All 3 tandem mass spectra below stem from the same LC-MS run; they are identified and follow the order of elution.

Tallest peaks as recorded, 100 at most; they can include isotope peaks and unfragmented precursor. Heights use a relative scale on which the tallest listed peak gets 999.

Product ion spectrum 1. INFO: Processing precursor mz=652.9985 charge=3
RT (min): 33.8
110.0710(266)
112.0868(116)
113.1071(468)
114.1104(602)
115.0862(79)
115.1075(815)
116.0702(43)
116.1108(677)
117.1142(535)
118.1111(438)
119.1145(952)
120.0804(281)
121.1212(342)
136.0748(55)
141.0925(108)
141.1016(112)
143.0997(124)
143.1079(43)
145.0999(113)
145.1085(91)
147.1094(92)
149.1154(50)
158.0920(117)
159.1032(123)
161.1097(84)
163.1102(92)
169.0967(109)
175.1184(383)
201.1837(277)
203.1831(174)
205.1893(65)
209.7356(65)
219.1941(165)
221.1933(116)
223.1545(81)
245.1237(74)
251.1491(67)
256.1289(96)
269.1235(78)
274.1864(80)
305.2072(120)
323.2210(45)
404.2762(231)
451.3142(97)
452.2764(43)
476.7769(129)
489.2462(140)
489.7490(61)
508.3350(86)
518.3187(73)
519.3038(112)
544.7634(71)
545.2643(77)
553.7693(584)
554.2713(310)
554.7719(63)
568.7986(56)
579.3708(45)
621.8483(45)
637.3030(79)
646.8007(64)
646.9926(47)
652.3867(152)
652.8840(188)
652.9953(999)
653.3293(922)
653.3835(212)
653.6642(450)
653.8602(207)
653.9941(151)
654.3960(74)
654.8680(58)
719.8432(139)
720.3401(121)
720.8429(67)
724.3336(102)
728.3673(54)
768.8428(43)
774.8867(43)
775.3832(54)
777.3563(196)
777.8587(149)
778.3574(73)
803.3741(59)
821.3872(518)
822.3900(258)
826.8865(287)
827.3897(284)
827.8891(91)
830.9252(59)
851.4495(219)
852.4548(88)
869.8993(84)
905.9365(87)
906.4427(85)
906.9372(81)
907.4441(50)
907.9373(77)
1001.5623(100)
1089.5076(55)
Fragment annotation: 112.0868 (imm R-NH3) | 113.1071 (reporter) | 114.1104 (reporter) | 115.1075 (reporter) | 116.1108 (reporter) | 117.1142 (reporter) | 118.1111 (reporter) | 119.1145 (reporter) | 121.1212 (reporter) | 158.0920 (y1-NH3) | 175.1184 (y1) | 245.1237 (y2-NH3) | 404.2762 (b1) | 489.2462 (y10^2) | 489.7490 (y10^2+i) | 518.3187 (b2) | 544.7634 (y11-H2O^2) | 545.2643 (y11-H2O^2+i) | 553.7693 (y11^2) | 554.2713 (y11^2+i) | 554.7719 (y11^2+2i) | 568.7986 (b7^2) | 637.3030 (y7) | 646.8007 (y13^2) | 646.9926 (precursor-H2O^3) | 652.9953 (precursor^3) | 653.3293 (precursor^3+i) | 653.6642 (precursor^3+2i) | 653.9941 (precursor^3+3i) | 724.3336 (y8) | 768.8428 (y15-NH3^2) | 774.8867 (b13^2) | 775.3832 (b13^2+i) | 777.3563 (y15^2) | 777.8587 (y15^2+i) | 778.3574 (y15^2+2i) | 803.3741 (y9-H2O) | 821.3872 (y9) | 822.3900 (y9+i) | 851.4495 (b5) | 852.4548 (b5+i) | 1089.5076 (y11-NH3)
Peptide: [iTRAQ8plex]-VNFAN[Deamidated]ERPSGGGGFSR
Posterior probability: 0.99

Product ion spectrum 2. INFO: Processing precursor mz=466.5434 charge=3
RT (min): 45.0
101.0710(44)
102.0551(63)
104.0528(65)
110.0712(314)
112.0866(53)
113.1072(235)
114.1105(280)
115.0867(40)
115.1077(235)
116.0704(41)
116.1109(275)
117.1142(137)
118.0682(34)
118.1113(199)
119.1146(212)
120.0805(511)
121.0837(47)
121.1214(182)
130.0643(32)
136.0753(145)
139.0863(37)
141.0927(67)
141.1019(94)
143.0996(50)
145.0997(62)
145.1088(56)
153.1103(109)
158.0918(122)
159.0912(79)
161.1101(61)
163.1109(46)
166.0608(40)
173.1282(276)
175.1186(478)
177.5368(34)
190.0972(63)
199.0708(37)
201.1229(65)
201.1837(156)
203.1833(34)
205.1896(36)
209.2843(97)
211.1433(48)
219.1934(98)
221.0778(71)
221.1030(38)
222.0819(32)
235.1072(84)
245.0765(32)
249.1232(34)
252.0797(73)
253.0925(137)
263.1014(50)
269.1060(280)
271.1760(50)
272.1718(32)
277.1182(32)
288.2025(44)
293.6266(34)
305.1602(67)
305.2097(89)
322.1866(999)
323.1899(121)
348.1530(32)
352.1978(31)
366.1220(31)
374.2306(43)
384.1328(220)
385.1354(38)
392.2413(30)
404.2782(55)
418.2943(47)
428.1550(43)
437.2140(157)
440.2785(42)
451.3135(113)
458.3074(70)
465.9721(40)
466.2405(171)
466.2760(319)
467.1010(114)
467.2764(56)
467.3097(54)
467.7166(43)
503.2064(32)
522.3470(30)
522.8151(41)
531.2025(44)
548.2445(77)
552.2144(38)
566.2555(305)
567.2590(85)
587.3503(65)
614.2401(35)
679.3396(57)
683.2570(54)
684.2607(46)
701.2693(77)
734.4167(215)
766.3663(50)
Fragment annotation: 102.0551 (imm E) | 104.0528 (imm M) | 110.0712 (imm H) | 112.0866 (imm R-NH3) | 113.1072 (reporter) | 114.1105 (reporter) | 115.1077 (reporter) | 116.1109 (reporter) | 117.1142 (reporter) | 118.1113 (reporter) | 119.1146 (reporter) | 121.1214 (reporter) | 158.0918 (y1-NH3) | 173.1282 (internal SI-CO) | 175.1186 (y1) | 201.1229 (internal SI) | 235.1072 (internal DF-CO) | 245.0765 (internal ED) | 249.1232 (internal FT) | 253.0925 (internal HD) | 263.1014 (internal DF) | 269.1060 (b2) | 305.1602 (y2-NH3) | 322.1866 (y2) | 323.1899 (y2+i) | 366.1220 (b3-H2O) | 384.1328 (b3) | 385.1354 (b3+i) | 437.2140 (y3) | 503.2064 (a4) | 531.2025 (b4) | 548.2445 (y4-H2O) | 566.2555 (y4) | 567.2590 (y4+i) | 614.2401 (b5-H2O) | 679.3396 (y5) | 701.2693 (b6-H2O) | 766.3663 (y6)
Peptide: MHDFTSIEDFR
Posterior probability: 0.99

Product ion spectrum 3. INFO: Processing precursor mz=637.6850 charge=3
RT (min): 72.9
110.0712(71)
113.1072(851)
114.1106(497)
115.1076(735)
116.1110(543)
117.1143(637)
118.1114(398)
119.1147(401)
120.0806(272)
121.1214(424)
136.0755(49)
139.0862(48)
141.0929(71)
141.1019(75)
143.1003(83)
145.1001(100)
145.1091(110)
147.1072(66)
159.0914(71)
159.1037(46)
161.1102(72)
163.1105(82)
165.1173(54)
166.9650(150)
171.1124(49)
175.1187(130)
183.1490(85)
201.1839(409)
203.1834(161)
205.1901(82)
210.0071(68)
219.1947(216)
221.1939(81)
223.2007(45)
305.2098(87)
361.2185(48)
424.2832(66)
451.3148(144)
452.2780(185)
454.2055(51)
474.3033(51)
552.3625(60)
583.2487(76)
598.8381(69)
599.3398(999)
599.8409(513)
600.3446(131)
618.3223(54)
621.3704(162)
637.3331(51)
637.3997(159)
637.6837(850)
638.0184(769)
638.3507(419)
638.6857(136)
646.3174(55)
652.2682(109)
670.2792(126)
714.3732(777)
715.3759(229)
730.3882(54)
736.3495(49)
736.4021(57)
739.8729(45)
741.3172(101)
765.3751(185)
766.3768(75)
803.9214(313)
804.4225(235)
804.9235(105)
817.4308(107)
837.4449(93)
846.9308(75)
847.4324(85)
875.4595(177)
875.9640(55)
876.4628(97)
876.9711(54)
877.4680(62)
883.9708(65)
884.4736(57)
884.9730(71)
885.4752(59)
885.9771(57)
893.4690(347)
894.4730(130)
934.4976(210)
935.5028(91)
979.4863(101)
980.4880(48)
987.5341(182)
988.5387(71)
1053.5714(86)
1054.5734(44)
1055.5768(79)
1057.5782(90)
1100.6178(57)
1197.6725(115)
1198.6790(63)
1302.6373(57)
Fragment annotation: 113.1072 (reporter) | 114.1106 (reporter) | 115.1076 (reporter) | 116.1110 (reporter) | 117.1143 (reporter) | 118.1114 (reporter) | 119.1147 (reporter) | 121.1214 (reporter) | 305.2098 (tag ion) | 424.2832 (a1) | 451.3148 (y1) | 452.2780 (b1) | 552.3625 (y2) | 599.3398 (b2) | 600.3446 (b2+i) | 637.6837 (precursor^3) | 638.0184 (precursor^3+i) | 638.3507 (precursor^3+2i) | 638.6857 (precursor^3+3i) | 714.3732 (b3) | 715.3759 (b3+i) | 730.3882 (y11^2) | 817.4308 (y5) | 987.5341 (y7) | 988.5387 (y7+i) | 1100.6178 (y8) | 1197.6725 (y9) | 1198.6790 (y9+i)
Peptide: [iTRAQ8plex]-FFDPLGLGGETK[iTRAQ8plex] plus a sodium ion in place of a proton (+21.982 Da), site not determined
Posterior probability: 0.90

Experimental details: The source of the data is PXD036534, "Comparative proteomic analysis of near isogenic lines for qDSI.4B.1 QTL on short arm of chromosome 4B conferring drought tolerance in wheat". Species: Triticum aestivum. Near-isogenic wheat lines differing at the drought tolerance QTL qDSI.4B.1 on chromosome 4BS (tolerant versus susceptible isolines) were grown under well-watered or drought stress conditions, and flag leaves were sampled 7 days after anthesis. Leaf proteomes were compared by iTRAQ 8-plex labelling to find proteins behind the tolerance, with three biological replicates. Experimental condition: strain: near-isogenic line pair qDSI.4B.1-8; material: flag leaf; time: 7 days after anthesis; fraction: 8. Proteins were cut into peptides with trypsin. Spectra from Q Exactive HF.